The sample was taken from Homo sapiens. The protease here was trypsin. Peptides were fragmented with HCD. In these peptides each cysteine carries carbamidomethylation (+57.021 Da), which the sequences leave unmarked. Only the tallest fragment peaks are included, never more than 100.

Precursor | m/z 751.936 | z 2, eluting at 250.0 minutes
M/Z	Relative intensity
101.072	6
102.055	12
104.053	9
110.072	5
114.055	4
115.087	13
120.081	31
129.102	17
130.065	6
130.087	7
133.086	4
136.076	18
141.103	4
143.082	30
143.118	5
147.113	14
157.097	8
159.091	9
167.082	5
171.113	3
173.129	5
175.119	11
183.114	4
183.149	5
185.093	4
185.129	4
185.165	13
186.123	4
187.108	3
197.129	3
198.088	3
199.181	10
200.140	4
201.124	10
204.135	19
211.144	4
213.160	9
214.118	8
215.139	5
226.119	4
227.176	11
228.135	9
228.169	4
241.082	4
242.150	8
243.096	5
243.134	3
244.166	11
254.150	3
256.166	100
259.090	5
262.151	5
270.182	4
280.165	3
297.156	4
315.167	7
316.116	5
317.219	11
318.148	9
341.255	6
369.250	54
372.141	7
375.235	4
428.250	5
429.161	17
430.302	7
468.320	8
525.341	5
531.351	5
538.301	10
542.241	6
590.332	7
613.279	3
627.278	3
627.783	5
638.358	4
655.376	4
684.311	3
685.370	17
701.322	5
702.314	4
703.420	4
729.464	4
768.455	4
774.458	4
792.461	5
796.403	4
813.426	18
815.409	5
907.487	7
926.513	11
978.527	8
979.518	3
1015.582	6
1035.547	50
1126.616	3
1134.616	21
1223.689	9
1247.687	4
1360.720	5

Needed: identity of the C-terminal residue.
Residue: lysine (K).

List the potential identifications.
- (carb)-VLLVGADNFTLLGK [99%]

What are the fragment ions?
{"y1": 147.113, "y2": 204.135, "y3": 317.219, "y4": 430.302, "y5": 531.351, "y7": 792.461, "y8": 907.487, "y9": 978.527, "y10": 1035.547, "y11": 1134.616, "b1": 143.082, "b2": 256.166, "b3": 369.250, "b4": 468.320, "b5": 525.341, "y1-H2O": 129.102, "y1-NH3": 130.087, "y2-H2O": 186.123, "y2-NH3": 187.108, "y7-H2O": 774.458, "a1": 115.087, "a2": 228.169, "a3": 341.255, "int(LG-CO)": 143.118, "int(VG)": 157.097, "int(LG)": 171.113, "int(LV-CO)": 185.165, "int(TL-H2O)": 197.129, "int(LL-CO)": 199.181, "int(LV)": 213.160, "int(TL)": 215.139, "int(LL)": 227.176, "int(VGA)": 228.135, "int(LVG)": 270.182, "immonium F": 120.081}